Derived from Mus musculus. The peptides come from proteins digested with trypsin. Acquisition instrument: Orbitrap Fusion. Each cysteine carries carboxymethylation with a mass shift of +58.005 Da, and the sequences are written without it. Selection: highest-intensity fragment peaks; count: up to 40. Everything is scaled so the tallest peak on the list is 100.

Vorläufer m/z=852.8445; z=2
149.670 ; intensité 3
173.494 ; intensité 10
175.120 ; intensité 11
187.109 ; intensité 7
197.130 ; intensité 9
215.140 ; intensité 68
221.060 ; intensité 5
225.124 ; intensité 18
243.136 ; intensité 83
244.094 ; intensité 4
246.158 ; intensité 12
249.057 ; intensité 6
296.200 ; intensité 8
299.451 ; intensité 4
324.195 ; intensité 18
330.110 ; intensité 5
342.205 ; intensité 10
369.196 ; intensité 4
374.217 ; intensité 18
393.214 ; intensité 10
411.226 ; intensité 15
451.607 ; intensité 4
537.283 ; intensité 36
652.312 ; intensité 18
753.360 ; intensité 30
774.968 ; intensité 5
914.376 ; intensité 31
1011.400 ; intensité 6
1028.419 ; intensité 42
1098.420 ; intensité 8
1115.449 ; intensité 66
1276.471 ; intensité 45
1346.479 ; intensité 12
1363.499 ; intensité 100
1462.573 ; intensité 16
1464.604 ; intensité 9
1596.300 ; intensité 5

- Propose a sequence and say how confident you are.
  ELVSCSNCTDYQAR, confident

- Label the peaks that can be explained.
  175.120,y1
246.158,y2
374.217,y3
537.283,y4
652.312,y5
753.360,y6
914.376,y7
1028.419,y8
1115.449,y9
1276.471,y10
1363.499,y11
1462.573,y12
243.136,b2
342.205,b3
1011.400,y8-NH3
1098.420,y9-NH3
1346.479,y11-NH3
225.124,b2-H2O
324.195,b3-H2O
411.226,b4-H2O
215.140,a2
187.109,int(VS)
221.060,int(SC-CO)
249.057,int(SC)

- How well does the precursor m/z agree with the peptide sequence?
  The error is -1.3 ppm relative to the theoretical m/z of 852.8456.

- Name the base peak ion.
  m/z 1363.499 represents y11, namely the last 11 residues (SCSNCTDYQAR), charge 1+.

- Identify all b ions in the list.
  b2 and b3.